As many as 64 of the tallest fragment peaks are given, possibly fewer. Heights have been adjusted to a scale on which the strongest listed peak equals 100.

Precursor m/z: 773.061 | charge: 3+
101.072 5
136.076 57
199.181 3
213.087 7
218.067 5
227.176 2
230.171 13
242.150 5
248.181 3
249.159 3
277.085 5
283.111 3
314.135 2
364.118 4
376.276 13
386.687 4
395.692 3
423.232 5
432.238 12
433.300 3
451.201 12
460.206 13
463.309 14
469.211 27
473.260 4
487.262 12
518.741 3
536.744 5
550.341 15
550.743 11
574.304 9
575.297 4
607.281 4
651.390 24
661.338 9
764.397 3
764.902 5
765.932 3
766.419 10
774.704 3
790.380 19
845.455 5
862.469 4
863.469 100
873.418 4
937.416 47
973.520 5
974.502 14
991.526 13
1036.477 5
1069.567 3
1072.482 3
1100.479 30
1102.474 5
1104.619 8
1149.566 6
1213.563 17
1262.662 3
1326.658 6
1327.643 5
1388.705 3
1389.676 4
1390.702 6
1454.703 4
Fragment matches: 376.276 y1 +K(tmt), 463.309 y2 +S, 550.341 y3 +S, 651.390 y4 +T, 766.419 y5 +D, 863.469 y6 +P, 432.238 y6(2+), 991.526 y7 +Q, 1104.619 y8 +I, 764.397 y11(2+) +M(ox)YL, 473.260 b3 +(tmt)-GGE, 574.304 b4 +T, 661.338 b5 +S, 790.380 b6 +E, 937.416 b7 +M(ox), 1100.479 b8 +Y, 1213.563 b9 +L, 1326.658 b10 +I, 1454.703 b11 +Q, 845.455 y6-18, 423.232 y6-18(2+), 973.520 y7-18, 974.502 y7-17, 487.262 y7-18(2+), 873.418 b7-64, 1036.477 b8-64, 1149.566 b9-64, 1390.702 b11-64, 1072.482 a8, 199.181 LI-28 internal, 213.087 PD internal, 227.176 LI internal, 242.150 IQ internal, 277.085 EM(ox) internal, 314.135 PDT internal, 364.118 SEM(ox) internal, 101.072 imm(Q), 136.076 imm(Y), 230.171 whole tag, 764.902 y11(2+) isotope
Ranking:
1. (tmt)-GGETSEM(ox)YLIQPDTSSK(tmt), near certain
Modifications: a TMT 6/10/11-plex tag on the N-terminus, oxidation on M7 and a TMT 6/10/11-plex tag on K17 | Monoisotopic mass: 2316.1561 Da | Share of listed intensity explained: 80% | Cleavages seen: 14 of 16 | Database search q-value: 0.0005 | From protein: Fibrinogen beta chain (Fgb, P14480) | Residues: 236-252 | Taxon: Rattus norvegicus

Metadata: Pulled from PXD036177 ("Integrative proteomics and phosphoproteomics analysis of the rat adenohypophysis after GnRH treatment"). This sample is of Rattus norvegicus origin. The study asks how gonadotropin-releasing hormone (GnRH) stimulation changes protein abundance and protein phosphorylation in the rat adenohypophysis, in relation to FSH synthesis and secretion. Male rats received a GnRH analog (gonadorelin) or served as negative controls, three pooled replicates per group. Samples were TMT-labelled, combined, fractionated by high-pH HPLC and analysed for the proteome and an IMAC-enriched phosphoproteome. Sample details: material: adenohypophysis; multiplexed conditions: negative control and GnRH (gonadorelin) treated. The protease here was trypsin. Acquisition details: instrument Q Exactive HF, fragmentation HCD.